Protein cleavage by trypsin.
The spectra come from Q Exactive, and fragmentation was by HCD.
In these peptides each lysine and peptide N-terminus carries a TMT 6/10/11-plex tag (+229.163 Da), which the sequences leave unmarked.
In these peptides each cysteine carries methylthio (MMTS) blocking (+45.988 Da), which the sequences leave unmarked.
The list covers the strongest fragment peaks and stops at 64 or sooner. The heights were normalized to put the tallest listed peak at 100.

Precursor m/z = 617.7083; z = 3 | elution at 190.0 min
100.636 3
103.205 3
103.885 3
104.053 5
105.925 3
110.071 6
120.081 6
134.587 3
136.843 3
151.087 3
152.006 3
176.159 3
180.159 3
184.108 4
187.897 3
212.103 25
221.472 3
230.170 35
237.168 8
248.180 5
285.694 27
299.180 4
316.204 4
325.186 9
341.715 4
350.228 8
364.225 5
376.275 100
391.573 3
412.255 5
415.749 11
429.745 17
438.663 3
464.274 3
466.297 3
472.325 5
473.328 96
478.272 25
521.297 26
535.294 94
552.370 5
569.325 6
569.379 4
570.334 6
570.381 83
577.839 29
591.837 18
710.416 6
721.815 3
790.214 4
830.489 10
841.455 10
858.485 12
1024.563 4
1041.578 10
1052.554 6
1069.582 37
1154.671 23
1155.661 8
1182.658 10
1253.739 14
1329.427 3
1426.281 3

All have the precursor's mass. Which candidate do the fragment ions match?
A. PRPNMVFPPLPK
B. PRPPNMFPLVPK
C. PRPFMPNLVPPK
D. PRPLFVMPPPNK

Result: C, PRPFMPNLVPPK.

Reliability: 0.99
Labelled peaks: 104.053 immonium M | 120.081 immonium F | 184.108 PN-CO internal | 212.103 PN internal | 230.170 whole tag | 237.168 y2²⁺ | 285.694 y3²⁺ | 325.186 PNL internal | 364.225 b4²⁺ | 376.275 y1 | 429.745 b5²⁺ | 466.297 b2-NH3 | 473.328 y2 | 478.272 b6²⁺ | 535.294 b7²⁺ | 552.370 y3-H2O | 570.381 y3 | 591.837 b8²⁺ | 710.416 b4-NH3 | 830.489 a5 | 841.455 b5-NH3 | 858.485 b5 | 1052.554 b7-NH3 | 1069.582 b7 | 1154.671 a8 | 1182.658 b8